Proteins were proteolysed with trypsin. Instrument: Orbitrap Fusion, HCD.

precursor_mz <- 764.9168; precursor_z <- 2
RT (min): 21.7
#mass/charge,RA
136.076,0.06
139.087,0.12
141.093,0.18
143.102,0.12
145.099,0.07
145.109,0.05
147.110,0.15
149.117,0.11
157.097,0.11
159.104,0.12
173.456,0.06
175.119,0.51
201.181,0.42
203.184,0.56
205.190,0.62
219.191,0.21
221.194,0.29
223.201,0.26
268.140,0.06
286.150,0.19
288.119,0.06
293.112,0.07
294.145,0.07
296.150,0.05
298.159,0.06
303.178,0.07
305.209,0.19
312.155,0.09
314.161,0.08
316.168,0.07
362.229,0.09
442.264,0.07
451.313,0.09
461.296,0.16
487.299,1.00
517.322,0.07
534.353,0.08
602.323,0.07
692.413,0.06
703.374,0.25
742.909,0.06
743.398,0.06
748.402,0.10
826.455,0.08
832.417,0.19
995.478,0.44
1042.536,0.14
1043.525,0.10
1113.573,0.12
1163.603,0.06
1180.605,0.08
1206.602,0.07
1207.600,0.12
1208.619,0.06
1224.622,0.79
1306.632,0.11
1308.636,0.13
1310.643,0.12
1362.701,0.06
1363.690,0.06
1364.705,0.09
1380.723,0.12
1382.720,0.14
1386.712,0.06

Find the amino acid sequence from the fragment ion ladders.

The 2+ precursor at m/z 764.9168 corresponds to a neutral mass of 1527.819 Da.

y ladder (C-terminus first), start = water + proton (19.018):
y1 175.119: +156.101 = R
y2 303.178: +128.059 = Q
y4 487.299: +184.121 = tentatively A + L/I, order unknown
y5 602.323: +115.024 = D
y6 703.374: +101.051 = T
y7 832.417: +129.043 = E
y8 995.478: +163.061 = Y
Interval from the last y ion to the full peptide (MH+): 533.35 = tentatively K(+304.21) + T, order unknown

b series, N-terminal end first, starting from the mass of a proton (1.007):
b2 534.353: +533.346 = tentatively K(+304.21) + T, order unknown
b4 826.455: +292.102 = tentatively E + Y, order unknown
b6 1042.536: +216.081 = tentatively D + T, or E + S, order unknown
b7 1113.573: +71.037 = A
Delta mass, final b ion to full peptide (MH+ minus water): 397.24 = residues left unassigned

Joining the ladders at b 1113.573 and y 303.178: 113.08 = L/I

Reading, N- to C-terminus: [533.346 Da]YETDALQR (unresolved stretches are given as masses). Mass does not tell L from I, so L stands for either.

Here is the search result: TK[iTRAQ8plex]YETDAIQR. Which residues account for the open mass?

Gap 533.346 -> TK[iTRAQ8plex] (533.348)
The whole peptide comes to 1527.820 Da, against 1527.819 measured.

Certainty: 0.99
Identified fragments: 487.30 y4; 175.12 y1; 995.48 y8; 703.37 y6; 832.42 y7; 286.15 y2-17; 1042.54 b6; 1113.57 b7; 826.46 b4; 534.35 b2; 602.32 y5; 303.18 y2; 288.12 int TDA; 136.08 Imm-Y